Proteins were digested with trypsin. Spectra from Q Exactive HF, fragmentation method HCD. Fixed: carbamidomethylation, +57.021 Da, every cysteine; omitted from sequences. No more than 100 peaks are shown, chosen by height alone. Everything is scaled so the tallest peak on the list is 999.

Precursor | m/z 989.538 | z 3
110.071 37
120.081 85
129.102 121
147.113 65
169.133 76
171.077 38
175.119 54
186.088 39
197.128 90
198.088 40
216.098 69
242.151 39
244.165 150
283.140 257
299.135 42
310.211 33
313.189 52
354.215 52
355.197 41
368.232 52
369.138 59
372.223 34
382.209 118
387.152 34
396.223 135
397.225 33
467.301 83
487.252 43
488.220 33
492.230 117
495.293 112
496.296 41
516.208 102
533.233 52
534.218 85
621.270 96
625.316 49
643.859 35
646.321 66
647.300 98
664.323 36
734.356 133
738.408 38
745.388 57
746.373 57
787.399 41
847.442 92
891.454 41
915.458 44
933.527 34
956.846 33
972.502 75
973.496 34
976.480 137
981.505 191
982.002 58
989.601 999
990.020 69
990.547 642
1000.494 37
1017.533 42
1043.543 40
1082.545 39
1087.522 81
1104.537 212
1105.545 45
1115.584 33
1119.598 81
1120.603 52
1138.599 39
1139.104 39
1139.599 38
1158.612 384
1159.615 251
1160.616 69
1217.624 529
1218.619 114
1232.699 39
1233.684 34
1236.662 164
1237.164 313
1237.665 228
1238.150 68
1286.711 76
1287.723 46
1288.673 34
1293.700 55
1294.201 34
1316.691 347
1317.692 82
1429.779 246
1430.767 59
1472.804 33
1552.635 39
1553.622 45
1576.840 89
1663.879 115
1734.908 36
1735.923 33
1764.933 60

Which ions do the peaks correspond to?
120.08 -> immonium F; 129.10 -> y1-H2O; 147.11 -> y1; 169.13 -> a2; 197.13 -> b2; 244.17 -> y2; 283.14 -> int(PGQ); 310.21 -> int(LPV); 354.22 -> y3-H2O; 355.20 -> y3-NH3; 372.22 -> y3; 382.21 -> b4; 396.22 -> int(PGQL); 397.23 -> int(PGQL) 13C; 467.30 -> a5; 487.25 -> y4; 495.29 -> b5; 496.30 -> b5 13C; 625.32 -> int(PVLEGE); 643.86 -> y12 2+; 787.40 -> y7-NH3; 891.45 -> y8; 933.53 -> b9; 1017.53 -> y19 2+; 1043.54 -> y10-H2O; 1119.60 -> b11; 1120.60 -> b11 13C; 1138.60 -> y21 2+; 1139.10 -> y21 2+ 13C; 1139.60 -> y21 2+ 13C2; 1158.61 -> y11; 1159.62 -> y11 13C; 1160.62 -> y11 13C2; 1232.70 -> b12; 1236.66 -> y23 2+; 1237.16 -> y23 2+ 13C; 1237.67 -> y23 2+ 13C2; 1286.71 -> y12; 1287.72 -> y12 13C; 1472.80 -> y14; 1663.88 -> b16-NH3; 1734.91 -> y16; 1735.92 -> y16 13C

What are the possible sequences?
VPGQLPVLEGEIFDSVKPGLSAFVDQPK
Certainty: almost certain
Could also be: none found

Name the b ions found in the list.
b2, b4, b5, b9, b11 and b12.

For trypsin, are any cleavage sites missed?
Zero.

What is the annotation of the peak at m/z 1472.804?
At m/z 1472.804 the ion is y14, which denotes the last 14 residues (SVKPGLSAFVDQPK), charge 1+.